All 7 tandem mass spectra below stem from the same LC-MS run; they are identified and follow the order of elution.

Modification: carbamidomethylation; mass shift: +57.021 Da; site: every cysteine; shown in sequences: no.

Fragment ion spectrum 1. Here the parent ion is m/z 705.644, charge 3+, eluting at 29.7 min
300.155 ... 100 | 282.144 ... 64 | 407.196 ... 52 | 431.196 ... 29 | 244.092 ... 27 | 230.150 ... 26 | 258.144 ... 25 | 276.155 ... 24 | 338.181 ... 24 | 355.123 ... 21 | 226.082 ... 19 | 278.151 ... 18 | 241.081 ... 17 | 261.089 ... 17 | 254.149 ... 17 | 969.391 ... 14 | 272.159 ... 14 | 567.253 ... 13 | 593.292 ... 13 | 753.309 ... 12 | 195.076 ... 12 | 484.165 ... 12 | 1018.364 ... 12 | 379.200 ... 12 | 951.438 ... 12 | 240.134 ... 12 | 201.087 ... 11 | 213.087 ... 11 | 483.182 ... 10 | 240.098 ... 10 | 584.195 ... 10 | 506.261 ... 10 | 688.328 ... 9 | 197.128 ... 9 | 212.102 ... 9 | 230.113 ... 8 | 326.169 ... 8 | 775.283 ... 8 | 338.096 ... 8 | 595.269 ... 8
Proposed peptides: {"QENEYENEKLQDSETKM": "90%"}
Molecular formula: C86H135N23O37S
Cleavages seen: 4 of 16
Assigned peaks: 230.113 [a(2)], 240.098 [b(2)-H2O], 241.081 [b(2)-NH3], 278.151 [y(2)], 355.123 [b(3)-NH3], 379.200 [y(3)], 483.182 [b(4)-H2O], 484.165 [b(4)-NH3], 595.269 [y(5)], 775.283 [b(6)-H2O], 951.438 [y(8)], 1018.364 [b(8)-H2O]

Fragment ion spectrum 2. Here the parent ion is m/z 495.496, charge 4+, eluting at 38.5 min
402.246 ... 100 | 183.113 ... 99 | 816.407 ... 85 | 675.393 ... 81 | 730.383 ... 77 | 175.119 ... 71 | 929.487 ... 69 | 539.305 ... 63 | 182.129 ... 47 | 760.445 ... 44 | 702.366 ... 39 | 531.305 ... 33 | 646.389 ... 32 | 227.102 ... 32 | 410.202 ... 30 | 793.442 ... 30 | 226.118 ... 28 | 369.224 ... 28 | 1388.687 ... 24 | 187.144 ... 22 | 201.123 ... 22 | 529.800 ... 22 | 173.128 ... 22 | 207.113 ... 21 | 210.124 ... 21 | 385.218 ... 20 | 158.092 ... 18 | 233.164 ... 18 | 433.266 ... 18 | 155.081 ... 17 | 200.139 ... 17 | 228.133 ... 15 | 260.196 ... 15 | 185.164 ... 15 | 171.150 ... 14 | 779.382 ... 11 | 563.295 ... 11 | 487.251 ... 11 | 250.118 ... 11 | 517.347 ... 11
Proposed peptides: {"QVEAYDTDKLNYHGGLR": "99%"}
Molecular formula: C86H131N25O29
Cleavages seen: 8 of 16
Assigned peaks: 158.092 [y(1)-NH3], 175.119 [y(1)], 200.139 [a(2)], 210.124 [b(2)-H2O], 228.133 [b(2)], 385.218 [y(4)-NH3], 402.246 [y(4)], 410.202 [b(4)-H2O], 539.305 [y(5)], 702.366 [y(6)], 816.407 [y(7)], 929.487 [y(8)], 1388.687 [y(12)]

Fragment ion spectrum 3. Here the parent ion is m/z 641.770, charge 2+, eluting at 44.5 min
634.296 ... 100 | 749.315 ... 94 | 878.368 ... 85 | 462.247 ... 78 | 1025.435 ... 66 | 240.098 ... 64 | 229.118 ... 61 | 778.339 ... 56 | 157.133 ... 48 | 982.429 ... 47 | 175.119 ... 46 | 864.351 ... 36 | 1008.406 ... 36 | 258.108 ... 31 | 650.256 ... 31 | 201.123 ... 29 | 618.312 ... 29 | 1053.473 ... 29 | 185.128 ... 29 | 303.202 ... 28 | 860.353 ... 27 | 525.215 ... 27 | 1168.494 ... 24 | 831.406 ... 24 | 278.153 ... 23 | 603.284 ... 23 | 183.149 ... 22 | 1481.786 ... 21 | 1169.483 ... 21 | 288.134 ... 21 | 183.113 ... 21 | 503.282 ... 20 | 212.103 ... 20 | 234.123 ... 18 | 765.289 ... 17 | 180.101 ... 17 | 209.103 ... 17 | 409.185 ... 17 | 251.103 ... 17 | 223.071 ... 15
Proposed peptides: {"EQFEDGDTWR": "99%"}
Molecular formula: C55H75N15O21
Cleavages seen: 6 of 9
Assigned peaks: 175.119 [y(1)], 240.098 [b(2)-H2O], 258.108 [b(2)], 288.134 [internal TW], 462.247 [y(3)], 634.296 [y(5)], 749.315 [y(6)], 860.353 [y(7)-H2O], 878.368 [y(7)], 1008.406 [y(8)-NH3], 1025.435 [y(8)]

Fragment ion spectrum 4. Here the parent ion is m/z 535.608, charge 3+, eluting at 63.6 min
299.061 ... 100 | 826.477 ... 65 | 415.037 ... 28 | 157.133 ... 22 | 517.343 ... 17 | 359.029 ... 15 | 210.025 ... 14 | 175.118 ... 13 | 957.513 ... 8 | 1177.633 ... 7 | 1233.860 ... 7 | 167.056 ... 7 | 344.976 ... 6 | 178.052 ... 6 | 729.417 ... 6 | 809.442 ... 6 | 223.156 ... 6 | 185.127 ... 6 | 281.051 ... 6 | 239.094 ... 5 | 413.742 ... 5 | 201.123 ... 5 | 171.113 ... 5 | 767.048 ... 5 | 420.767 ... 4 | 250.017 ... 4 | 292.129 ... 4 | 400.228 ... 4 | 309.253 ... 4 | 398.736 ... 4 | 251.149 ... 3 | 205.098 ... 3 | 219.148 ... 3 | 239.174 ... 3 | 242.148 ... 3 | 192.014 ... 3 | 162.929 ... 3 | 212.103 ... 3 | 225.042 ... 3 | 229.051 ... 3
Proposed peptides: {"ALGDSGFMPPDKLTR": "99%"}
Molecular formula: C70H113N19O22S
Cleavages seen: 7 of 14
Assigned peaks: 157.133 [a(2)], 175.118 [y(1)], 185.127 [b(2)], 242.148 [b(3)], 292.129 [internal SGF], 413.742 [y(7)^2+], 517.343 [y(4)], 729.417 [y(6)], 809.442 [y(7)-NH3], 826.477 [y(7)], 957.513 [y(8)]

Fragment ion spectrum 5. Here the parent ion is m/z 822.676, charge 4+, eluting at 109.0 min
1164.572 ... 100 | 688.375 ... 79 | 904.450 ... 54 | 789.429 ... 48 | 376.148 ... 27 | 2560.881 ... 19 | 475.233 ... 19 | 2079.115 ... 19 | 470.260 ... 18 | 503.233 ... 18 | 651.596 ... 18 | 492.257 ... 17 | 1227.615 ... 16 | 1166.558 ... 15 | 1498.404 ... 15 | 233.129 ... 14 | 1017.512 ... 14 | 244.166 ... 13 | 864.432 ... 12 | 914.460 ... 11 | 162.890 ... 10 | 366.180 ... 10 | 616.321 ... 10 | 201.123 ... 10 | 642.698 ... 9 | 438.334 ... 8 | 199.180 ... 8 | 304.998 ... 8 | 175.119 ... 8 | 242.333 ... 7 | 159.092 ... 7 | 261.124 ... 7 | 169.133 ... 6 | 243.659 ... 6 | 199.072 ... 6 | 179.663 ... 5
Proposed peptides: {"VEHHPDGVKWVDTQVVLALPYDTPVPGYR": "90%"}
Molecular formula: C152H227N39O43
Cleavages seen: 9 of 28
Assigned peaks: 159.092 [W immonium], 175.119 [y(1)], 201.123 [a(2)], 233.129 [internal PY-CO], 261.124 [internal PY], 366.180 [b(3)], 475.233 [y(4)-NH3], 492.257 [y(4)], 503.233 [b(4)], 688.375 [y(6)], 789.429 [y(7)], 864.432 [b(15)^2+], 904.450 [y(8)], 1164.572 [y(10)]

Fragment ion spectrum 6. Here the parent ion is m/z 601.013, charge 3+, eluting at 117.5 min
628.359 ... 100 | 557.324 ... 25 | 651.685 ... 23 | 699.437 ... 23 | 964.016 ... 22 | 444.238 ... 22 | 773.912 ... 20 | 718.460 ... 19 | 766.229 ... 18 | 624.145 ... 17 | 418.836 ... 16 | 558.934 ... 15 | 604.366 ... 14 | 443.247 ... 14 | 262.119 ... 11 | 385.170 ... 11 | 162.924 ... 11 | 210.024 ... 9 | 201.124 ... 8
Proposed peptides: {"RGVMLAVEEVISELKK": "90%"}
Molecular formula: C79H141N21O24S
Cleavages seen: 4 of 15
Assigned peaks: 201.124 [internal IS], 443.247 [internal ISEL], 444.238 [b(4)], 557.324 [b(5)], 604.366 [y(5)], 628.359 [b(6)], 699.437 [y(6)-H2O]

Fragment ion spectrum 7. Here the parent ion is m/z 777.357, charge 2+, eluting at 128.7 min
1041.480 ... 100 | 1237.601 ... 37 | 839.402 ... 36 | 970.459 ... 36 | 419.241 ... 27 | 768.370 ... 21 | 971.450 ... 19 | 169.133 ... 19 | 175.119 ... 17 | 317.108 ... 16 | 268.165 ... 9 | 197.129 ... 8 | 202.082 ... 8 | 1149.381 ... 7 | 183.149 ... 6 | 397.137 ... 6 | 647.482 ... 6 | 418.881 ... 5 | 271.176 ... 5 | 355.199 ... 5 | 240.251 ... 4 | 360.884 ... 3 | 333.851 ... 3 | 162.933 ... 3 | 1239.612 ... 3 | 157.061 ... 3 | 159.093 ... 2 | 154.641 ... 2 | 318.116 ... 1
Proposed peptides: {"SNDPVAMAFSDMLR": "99%"}
Molecular formula: C65H104N18O22S2
Cleavages seen: 7 of 13
Assigned peaks: 169.133 [internal PV-CO], 175.119 [y(1)], 197.129 [internal PV], 202.082 [b(2)], 268.165 [internal PVA], 271.176 [y(2)-NH3], 317.108 [b(3)], 397.137 [b(4)-NH3], 419.241 [y(3)], 768.370 [y(6)], 839.402 [y(7)], 1041.480 [y(9)], 1237.601 [y(11)]

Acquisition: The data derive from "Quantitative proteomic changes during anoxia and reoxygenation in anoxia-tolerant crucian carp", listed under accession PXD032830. The study asks how the proteome of the anoxia-tolerant crucian carp responds to anoxia and reoxygenation. Brain, heart and liver from fish kept in normoxia, five days of anoxia, or five days of anoxia plus one day of reoxygenation (six fish per group) were analysed by label-free proteomics. Tissue lysis, acetone precipitation, reduction and alkylation, trypsin digestion, ZipTip C18 cleanup; nano-LC on a 50 cm PepMap C18 column with a Q Exactive, data-dependent top-10 HCD, label-free quantification. Sample details: organism: Carassius carassius. Peptides were generated by digestion with trypsin. Analysis was carried out on Q Exactive.